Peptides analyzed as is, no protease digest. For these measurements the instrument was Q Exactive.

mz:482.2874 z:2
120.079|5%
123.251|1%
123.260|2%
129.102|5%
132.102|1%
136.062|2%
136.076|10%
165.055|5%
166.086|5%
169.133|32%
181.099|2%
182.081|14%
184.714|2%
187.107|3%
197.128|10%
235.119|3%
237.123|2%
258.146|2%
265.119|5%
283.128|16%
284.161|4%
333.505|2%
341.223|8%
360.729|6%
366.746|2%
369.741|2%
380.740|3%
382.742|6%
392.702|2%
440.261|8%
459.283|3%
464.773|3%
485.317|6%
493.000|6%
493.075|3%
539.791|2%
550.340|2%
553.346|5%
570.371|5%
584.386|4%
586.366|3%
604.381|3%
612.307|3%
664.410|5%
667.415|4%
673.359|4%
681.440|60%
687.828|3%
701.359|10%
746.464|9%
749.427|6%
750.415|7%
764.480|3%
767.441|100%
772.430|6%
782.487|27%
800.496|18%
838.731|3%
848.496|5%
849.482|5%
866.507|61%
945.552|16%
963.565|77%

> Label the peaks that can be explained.
| m/z | ion |
|---|---|
| 767.44 | y6+ |
| 963.57 | p+ |
| 866.51 | y7+ |
| 681.44 | b6+ |
| 169.13 | a2+ |
| 782.49 | b7+ |
| 283.13 | y2+ |
| 182.08 | y1+ |
| 197.13 | b2+ |
| 136.08 | imm Y |
| 440.26 | b4+ |
| 341.22 | b6++ |
| 750.42 | y6-NH3+ |
| 485.32 | SRIK internal |
| 749.43 | y6-H2O+ |
| 382.74 | b7-H2O++ |
| 265.12 | y2-H2O+ |
| 553.35 | b5+ |
| 849.48 | y7-NH3+ |
| 664.41 | b6-NH3+ |
| 848.50 | y7-H2O+ |
| 284.16 | b3+ |
| 764.48 | b7-H2O+ |
| 187.11 | VS internal |

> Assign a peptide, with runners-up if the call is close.
PVSRIKTY
Confidence in the match: confident, 99%

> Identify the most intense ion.
The peak at m/z 767.441 comes from y6+, that is, the last 6 residues (SRIKTY), charge 1+.

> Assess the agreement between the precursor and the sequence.
Calculated m/z 482.2847 implies an error of +5.5 ppm.

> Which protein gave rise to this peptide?
Cytokine SCM-1 beta (XCL2, Q9UBD3), residues 41 to 48; the same sequence is also encoded elsewhere (other genes: 1).

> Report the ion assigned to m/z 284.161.
m/z: 284.161 | Ion: b3+ | Description: the first 3 residues (PVS), charge 1+